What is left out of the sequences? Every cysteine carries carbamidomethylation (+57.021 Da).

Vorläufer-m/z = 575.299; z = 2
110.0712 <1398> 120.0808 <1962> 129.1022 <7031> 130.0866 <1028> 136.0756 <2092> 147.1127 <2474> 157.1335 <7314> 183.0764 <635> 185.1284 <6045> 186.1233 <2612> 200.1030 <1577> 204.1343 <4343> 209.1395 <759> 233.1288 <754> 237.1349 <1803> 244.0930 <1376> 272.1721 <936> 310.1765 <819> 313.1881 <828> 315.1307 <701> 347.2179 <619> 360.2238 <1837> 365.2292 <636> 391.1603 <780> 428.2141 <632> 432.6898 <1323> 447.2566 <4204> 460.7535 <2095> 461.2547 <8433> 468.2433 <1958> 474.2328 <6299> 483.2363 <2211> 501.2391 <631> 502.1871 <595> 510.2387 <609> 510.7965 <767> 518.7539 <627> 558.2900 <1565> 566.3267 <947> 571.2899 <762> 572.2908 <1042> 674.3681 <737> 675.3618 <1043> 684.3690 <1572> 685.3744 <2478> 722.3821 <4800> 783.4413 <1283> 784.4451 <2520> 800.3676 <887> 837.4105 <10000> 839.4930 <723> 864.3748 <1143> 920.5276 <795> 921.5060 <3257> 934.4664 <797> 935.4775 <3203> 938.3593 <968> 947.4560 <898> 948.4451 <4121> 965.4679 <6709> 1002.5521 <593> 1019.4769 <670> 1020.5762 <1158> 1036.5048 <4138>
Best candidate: LAQDFQSGVGK, 99%
Modifications: none; Backbone bonds with an ion: 8 of 10; Neutral mass: 1148.583 Da
Peak annotations: 837.4105 = y8 | 157.1335 = a2 | 129.1022 = y1-H2O | 965.4679 = y9 | 474.2328 = y9-H2O++ | 185.1284 = b2 | 722.3821 = y7 | 204.1343 = y2 | 447.2566 = y5 | 1036.5048 = y10 | 948.4451 = y9-NH3 | 186.1233 = y2-H2O | 147.1127 = y1 | 483.2363 = y9++ | 120.0808 = imm. F | 360.2238 = y4 | 200.1030 = AQ internal | 558.2900 = y6-NH3 | 244.0930 = QD internal | 130.0866 = y1-NH3 | 947.4560 = y9-H2O | 313.1881 = b3 | 391.1603 = QDF internal | 315.1307 = AQD internal | 1019.4769 = y10-NH3 | 428.2141 = b4 | 518.7539 = y10++ | 510.2387 = y10-NH3++
Probably co-isolated: KVHVIFNYK [z=2] - 310.1765 = y2 | 365.2292 = b3 | 571.2899 = y4 | 684.3690 = y5 | 783.4413 = y6

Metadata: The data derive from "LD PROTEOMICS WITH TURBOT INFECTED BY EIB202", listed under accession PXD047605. The biological material was derived from Scophthalmus maximus. Recorded for this sample: material: liver lipid droplets; time: 48 hours post-injection; treatment: PBS injection (control). Protease: trypsin. Spectra were acquired by HCD fragmentation; the instrument was Q Exactive HF.